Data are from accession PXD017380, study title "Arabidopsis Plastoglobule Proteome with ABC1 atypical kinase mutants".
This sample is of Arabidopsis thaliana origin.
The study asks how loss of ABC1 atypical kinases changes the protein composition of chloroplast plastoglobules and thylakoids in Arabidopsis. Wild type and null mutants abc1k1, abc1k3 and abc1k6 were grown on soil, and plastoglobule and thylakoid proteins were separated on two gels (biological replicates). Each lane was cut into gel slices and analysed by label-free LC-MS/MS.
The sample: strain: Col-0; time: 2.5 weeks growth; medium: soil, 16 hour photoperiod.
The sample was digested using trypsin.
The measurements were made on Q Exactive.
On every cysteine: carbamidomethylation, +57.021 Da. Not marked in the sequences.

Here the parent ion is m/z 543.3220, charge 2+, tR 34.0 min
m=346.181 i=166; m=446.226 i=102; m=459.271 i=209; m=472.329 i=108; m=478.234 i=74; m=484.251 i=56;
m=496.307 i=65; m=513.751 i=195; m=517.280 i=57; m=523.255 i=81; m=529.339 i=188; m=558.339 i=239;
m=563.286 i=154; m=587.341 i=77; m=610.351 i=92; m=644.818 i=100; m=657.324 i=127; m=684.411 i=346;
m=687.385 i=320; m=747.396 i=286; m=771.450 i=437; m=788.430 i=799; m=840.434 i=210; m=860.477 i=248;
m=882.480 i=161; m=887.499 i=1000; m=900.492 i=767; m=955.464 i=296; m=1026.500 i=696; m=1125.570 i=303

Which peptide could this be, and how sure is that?
1) VVVTEVLGGGR (prob. 99%)

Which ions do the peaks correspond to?
346.181,y(4)
459.271,y(5)
558.339,y(6)
687.385,y(7)
788.430,y(8)
887.499,y(9)

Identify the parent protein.
Ribonuclease TUDOR 1 (TSN1, Q8VZG7), residues 739 to 749 (shared; other genes: 4).

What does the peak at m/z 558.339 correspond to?
The ion at m/z 558.339 is y(6), corresponding to the last 6 residues (VLGGGR), charge 1+.

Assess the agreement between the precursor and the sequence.
The calculated m/z is 543.3193, so the error is +5.0 ppm.

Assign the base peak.
That peak, m/z 887.499, is y(9): the last 9 residues (VTEVLGGGR), charge 1+.